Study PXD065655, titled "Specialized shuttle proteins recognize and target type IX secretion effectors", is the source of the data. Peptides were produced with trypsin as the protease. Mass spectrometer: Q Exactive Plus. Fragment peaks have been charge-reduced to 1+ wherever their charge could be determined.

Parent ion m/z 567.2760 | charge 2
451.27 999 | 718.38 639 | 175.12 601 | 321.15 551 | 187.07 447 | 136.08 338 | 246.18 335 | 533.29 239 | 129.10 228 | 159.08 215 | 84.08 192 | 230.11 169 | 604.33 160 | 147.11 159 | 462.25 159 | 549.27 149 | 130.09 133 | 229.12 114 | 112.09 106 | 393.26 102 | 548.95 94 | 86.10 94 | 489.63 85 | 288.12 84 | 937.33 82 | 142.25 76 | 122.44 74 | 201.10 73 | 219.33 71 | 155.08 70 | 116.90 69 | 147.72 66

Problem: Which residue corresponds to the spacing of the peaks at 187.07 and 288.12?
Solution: gap=101.05; residue=threonine (T); residue mass=101.05

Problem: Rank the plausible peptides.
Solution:
1. DATQNAATDVK: 99%

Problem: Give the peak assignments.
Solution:
147.11,y1
246.18,y2
462.25,y4
533.29,y5
604.33,y6
718.38,y7
187.07,b2
288.12,b3
129.10,y1-H2O
130.09,y1-NH3
159.08,a2
84.08,immonium K-NH3

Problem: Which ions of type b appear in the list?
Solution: b2 and b3.

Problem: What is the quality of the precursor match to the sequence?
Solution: Error in ppm: +1.2 (calculated m/z 567.2753).

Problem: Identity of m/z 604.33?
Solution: The peak at m/z 604.33 is assigned to y6, which represents the last 6 residues (AATDVK), charge 1+.

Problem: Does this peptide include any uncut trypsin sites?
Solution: Missed cleavages: none.